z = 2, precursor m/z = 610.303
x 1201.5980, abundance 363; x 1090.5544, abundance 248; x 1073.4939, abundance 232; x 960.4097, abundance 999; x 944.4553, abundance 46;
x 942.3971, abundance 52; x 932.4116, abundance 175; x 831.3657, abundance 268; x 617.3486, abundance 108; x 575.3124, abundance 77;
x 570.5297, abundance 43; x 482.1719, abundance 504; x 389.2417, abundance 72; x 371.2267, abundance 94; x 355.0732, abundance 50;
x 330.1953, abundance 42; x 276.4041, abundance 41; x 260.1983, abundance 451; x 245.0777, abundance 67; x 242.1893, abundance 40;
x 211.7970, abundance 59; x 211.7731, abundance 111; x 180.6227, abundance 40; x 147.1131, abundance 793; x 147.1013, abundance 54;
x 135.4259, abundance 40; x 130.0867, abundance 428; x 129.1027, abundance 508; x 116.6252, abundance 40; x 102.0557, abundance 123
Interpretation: EMREVGEEIK
Confidence: 99%
Also possible: none
PTMs: none; Molecular formula: C50H86N14O19S; Calculated monoisotopic mass: 1218.5914 Da; Matched intensity: 73%; Protein: Serine--tRNA ligase (serS, P37464); Position in protein: 75-84; Species: Bacillus subtilis; Residues the ladder does not order: M2-V5, G6-E7
Annotation: 147.1131 y1, 260.1983 y2, 389.2417 y3, 575.3124 y5, 1090.5544 y9, 831.3657 b7, 960.4097 b8, 1073.4939 b9, 129.1027 y1-18, 130.0867 y1-17, 371.2267 y3-18, 942.3971 b8-18, 102.0557 a1, 932.4116 a8

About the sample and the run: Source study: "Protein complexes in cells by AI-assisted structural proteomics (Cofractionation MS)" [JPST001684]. In terms of species, the sample is from Bacillus subtilis subsp. subtilis str. 168. The sample: strain: 168. Digestion: trypsin. Measurements were performed with Q Exactive as the instrument.